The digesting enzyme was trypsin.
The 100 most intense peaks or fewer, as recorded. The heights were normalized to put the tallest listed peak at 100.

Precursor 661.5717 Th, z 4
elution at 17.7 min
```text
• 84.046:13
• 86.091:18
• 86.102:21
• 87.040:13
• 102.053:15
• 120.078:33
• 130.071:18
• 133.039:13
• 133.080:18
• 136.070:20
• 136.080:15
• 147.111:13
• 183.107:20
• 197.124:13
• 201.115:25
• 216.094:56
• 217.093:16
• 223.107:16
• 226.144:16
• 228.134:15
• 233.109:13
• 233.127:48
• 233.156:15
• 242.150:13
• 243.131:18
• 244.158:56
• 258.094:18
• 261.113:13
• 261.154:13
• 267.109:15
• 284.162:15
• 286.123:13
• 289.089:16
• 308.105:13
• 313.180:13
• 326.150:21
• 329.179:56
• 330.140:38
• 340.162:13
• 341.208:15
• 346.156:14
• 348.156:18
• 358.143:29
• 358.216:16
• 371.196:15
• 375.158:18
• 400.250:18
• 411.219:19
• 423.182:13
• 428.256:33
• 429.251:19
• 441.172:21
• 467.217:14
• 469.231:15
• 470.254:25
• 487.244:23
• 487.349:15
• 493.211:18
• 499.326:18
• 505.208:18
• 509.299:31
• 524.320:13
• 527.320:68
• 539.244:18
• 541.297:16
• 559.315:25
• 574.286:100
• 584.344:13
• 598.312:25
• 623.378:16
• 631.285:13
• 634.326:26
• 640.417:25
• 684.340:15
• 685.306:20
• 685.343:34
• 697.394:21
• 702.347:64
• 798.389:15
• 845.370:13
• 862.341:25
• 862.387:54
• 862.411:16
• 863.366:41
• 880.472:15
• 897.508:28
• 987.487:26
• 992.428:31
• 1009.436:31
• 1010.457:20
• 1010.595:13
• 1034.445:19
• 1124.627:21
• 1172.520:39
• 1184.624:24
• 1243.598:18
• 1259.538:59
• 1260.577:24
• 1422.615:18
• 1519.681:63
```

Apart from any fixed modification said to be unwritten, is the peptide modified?
Yes, it bears carbamidomethylation on C16.

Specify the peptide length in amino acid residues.
22 amino acid residues.

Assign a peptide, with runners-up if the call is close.
TNLVVLQELNPYSYFC(+57.02)QSENPK - 99%

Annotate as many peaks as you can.
574.286 y5, 527.320 b5, 702.347 y6, 1519.681 y12, 1259.538 y10, 329.179 b3, 216.094 b2, 862.387 y7, 1172.520 y9, 120.078 imm. F, 428.256 b4, 509.299 b5-H2O, 992.428 y8-NH3, 1009.436 y8, 897.508 b8, 640.417 b6, 487.244 y4, 1124.627 b10, 685.306 y6-NH3, 411.219 b4-NH3, 348.156 PYS internal, 1422.615 y11, 499.326 a5, 623.378 b6-NH3, 358.216 y3, 228.134 NL internal, 371.196 LQE internal, 469.231 y4-H2O, 684.340 y6-H2O, 880.472 b8-NH3, 423.182 y7-NH3++, 1010.595 b9, 308.105 FC(+57.02) internal, 84.046 imm. E-H2O, 147.111 y1, 242.150 LQ internal

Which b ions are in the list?
b2, b3, b4, b5, b6, b8, b9 and b10.

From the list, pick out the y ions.
y1, y3, y4, y5, y6, y7, y8, y9, y10, y11 and y12.

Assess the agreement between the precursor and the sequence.
Theoretical m/z 661.5744; mass error -4.1 ppm.